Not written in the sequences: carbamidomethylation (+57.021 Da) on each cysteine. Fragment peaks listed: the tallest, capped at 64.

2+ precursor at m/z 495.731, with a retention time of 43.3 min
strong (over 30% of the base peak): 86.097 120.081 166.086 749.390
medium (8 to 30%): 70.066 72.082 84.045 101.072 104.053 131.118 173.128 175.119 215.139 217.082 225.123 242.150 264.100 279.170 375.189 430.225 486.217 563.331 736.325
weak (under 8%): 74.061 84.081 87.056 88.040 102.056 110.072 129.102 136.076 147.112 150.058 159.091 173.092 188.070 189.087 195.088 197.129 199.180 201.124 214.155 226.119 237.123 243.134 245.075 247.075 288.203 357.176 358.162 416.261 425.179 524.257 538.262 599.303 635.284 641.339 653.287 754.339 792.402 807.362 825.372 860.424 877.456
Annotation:
166.086: y(1)+ +F
237.123: y(2)+ +A
195.088: b(2)+ +GH
425.179: b(4)+ +TE
538.262: b(5)+ +L
653.287: b(6)+ +D
754.339: b(7)+ +T
825.372: b(8)+ +A
635.284: b(6)-H2O+
736.325: b(7)-H2O+
807.362: b(8)-H2O+
173.092: int TA
189.087: int DT-CO
215.139: int EL-CO
217.082: int DT
225.123: int EL-H2O
243.134: int EL
358.162: int ELD
74.061: T immonium
84.045: E-H2O immonium
86.097: L/I immonium
88.040: D immonium
102.056: E immonium
110.072: H immonium
120.081: F immonium
Leading candidate: GHTELDTAF - 98%
PTMs: none | Chemical formula: C43H63N11O16 | Calculated mass: 989.4454 Da | Intensity explained: 51% | Bond coverage: 6 of 8 | Measured neutral mass: 989.447 Da

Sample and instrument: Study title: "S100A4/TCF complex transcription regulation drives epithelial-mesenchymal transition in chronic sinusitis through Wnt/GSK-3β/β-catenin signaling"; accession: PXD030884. Organism(s): Homo sapiens. The sample: material: nasal mucosa tissue; clinical group: chronic rhinosinusitis. Protein digestion was performed with trypsin. The instrument in this experiment was Q Exactive HF; ions were fragmented by HCD.